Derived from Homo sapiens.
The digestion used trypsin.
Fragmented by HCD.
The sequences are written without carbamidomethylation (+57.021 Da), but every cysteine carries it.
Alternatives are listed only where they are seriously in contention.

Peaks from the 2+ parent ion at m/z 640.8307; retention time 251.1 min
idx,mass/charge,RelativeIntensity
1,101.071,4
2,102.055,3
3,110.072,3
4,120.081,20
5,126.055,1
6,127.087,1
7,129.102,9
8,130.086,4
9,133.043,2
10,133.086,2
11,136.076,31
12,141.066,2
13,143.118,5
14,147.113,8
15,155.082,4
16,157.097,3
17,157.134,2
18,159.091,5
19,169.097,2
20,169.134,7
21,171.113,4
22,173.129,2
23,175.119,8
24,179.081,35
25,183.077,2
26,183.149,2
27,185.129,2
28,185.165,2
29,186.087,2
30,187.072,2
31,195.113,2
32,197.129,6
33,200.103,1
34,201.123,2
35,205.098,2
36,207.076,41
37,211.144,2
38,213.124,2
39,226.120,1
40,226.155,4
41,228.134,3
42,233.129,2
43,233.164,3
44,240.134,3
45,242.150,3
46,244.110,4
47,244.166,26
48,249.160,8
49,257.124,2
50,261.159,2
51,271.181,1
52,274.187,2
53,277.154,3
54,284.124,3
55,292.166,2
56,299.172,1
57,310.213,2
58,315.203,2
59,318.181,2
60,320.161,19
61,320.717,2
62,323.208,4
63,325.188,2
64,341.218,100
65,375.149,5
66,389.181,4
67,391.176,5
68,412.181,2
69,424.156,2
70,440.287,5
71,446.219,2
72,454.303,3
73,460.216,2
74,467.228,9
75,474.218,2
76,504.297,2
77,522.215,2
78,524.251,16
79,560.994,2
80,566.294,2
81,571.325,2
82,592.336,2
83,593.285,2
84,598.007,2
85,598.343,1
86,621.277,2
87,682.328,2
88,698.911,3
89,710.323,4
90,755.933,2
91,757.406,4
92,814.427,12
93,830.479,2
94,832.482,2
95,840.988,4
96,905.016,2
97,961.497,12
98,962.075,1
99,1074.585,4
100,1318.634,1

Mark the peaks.
immonium F 120.081, y1-H2O 129.102, y1-NH3 130.086, immonium Y 136.076, y1 147.113, immonium W 159.091, int. VP-CO 169.134, a1 179.081, int. PP 195.113, int. VP 197.129, int. FG 205.098, b1 207.076, y2-H2O 226.155, int. LF-CO 233.164, int. GW 244.110, y2 244.166, int. LF 261.159, a2 292.166, int. LFG 318.181, b2 320.161, y3-H2O 323.208, y3 341.218, int. GWM 375.149, int. FGW 391.176, y4 440.287, b3 467.228, int. GWMV 474.218, int. FGWM 522.215, b4 524.251, y5 571.325, b5 710.323, y6 757.406, y7 814.427, y8 961.497, y9 1074.585

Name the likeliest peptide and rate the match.
(carb)-YLFGWMVPPK, probability 99%